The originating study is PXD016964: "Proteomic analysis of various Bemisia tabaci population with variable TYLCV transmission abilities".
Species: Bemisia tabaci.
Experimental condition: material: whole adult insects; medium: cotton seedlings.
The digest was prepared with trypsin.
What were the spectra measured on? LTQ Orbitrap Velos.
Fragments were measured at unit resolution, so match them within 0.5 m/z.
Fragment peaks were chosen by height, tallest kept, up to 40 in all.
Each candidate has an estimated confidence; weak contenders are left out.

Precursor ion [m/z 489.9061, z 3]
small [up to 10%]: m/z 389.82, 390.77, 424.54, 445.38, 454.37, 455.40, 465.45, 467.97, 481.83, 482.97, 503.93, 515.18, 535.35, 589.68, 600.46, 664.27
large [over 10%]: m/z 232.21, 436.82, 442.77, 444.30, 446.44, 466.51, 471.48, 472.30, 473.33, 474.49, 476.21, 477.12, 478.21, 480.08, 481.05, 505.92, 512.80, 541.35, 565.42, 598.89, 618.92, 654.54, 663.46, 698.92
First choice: AAEWTEHKAPDGR
Estimated probability: 99%
Formula: C63H94N20O21
Matched intensity: 52%
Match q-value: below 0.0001
Measured neutral mass: 1466.696 Da
Residues the ladder does not order: T5-K8, P10-D11, G12-R13
Fragment assignments:
y2: 232.21
y11^3: 442.77
y4: 444.30
y4 13C: 445.38
y12^3: 466.51
b9-18^2: 503.93
y9^2: 505.92
b9^2: 512.80
y5: 515.18
b5-18: 541.35
y10^2: 598.89
b11^2: 618.92
y11^2: 663.46
y12^2: 698.92